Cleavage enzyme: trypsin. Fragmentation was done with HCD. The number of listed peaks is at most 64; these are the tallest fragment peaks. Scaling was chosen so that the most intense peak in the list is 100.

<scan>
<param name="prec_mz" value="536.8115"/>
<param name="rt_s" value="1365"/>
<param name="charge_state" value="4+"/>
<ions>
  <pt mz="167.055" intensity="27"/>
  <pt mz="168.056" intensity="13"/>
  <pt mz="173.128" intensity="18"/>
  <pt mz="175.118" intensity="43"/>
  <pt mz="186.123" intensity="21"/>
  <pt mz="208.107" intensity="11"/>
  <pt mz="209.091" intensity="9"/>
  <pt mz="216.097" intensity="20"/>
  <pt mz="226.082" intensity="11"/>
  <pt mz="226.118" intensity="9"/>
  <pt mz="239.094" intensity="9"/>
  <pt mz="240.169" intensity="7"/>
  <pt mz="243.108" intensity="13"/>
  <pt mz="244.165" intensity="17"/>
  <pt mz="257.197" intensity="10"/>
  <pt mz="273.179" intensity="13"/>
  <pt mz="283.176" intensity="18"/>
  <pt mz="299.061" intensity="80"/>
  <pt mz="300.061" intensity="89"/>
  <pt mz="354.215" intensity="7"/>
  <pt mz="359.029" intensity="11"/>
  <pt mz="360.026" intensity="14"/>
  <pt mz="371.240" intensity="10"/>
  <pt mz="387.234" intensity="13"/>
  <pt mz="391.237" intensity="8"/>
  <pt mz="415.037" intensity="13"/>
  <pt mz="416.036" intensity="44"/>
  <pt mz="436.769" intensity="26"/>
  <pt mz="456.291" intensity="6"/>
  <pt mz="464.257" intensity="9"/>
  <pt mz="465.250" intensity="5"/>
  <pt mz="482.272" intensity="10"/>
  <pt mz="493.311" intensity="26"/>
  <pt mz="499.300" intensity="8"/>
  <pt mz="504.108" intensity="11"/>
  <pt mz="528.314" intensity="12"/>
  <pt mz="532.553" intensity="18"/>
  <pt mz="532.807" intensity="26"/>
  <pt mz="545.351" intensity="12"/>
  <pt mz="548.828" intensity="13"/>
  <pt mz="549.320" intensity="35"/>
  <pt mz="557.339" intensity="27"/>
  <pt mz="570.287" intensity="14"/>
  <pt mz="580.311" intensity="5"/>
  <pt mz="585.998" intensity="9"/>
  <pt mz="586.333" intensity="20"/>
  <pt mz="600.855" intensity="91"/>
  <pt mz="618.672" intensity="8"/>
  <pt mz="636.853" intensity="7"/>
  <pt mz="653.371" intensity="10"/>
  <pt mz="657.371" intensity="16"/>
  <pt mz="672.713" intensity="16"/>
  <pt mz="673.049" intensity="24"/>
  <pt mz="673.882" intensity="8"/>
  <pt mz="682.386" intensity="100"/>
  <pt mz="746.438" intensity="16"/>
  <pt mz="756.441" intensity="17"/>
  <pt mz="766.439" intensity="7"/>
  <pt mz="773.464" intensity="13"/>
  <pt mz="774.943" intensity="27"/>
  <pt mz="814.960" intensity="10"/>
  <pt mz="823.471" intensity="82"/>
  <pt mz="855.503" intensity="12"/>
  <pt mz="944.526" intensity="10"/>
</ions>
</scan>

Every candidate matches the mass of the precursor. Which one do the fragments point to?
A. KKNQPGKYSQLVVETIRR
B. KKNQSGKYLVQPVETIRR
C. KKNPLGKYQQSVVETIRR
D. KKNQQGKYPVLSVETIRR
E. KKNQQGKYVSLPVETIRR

KKNQPGKYSQLVVETIRR, listed as A. In terms of matched b and y ions, the counts are 25 for A, 15 for B, 13 for C, 15 for D and 14 for E.

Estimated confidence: 0.99
Interpreted peaks: 175.12 [y1] | 545.35 [y4] | 273.18 [y4^2+] | 773.46 [y6] | 387.23 [y6^2+] | 436.77 [y7^2+] | 493.31 [y8^2+] | 557.34 [y9^2+] | 600.86 [y10^2+] | 682.39 [y11^2+] | 746.44 [y12^2+] | 774.94 [y13^2+] | 823.47 [y14^2+] | 549.32 [y14^3+] | 672.71 [y17^3+] | 257.20 [b2] | 371.24 [b3] | 186.12 [b3^2+] | 499.30 [b4] | 653.37 [b6] | 391.24 [b7^2+] | 944.53 [b8] | 580.31 [b10^2+] | 636.85 [b11^2+] | 657.37 [b17^3+] | 756.44 [y6-NH3] | 855.50 [y7-NH3] | 548.83 [y9-NH3^2+] | 766.44 [y13-NH3^2+] | 814.96 [y14-NH3^2+] | 240.17 [b2-NH3] | 354.22 [b3-NH3] | 482.27 [b4-NH3] | 464.26 [b8-NH3^2+] | 532.55 [parent-NH3^4+] | 216.10 [internal SQ] | 226.12 [internal QP] | 243.11 [internal NQ] | 283.18 [internal PGK] | 532.81 [parent-NH3^4+ isotope] | 673.05 [y17^3+ isotope]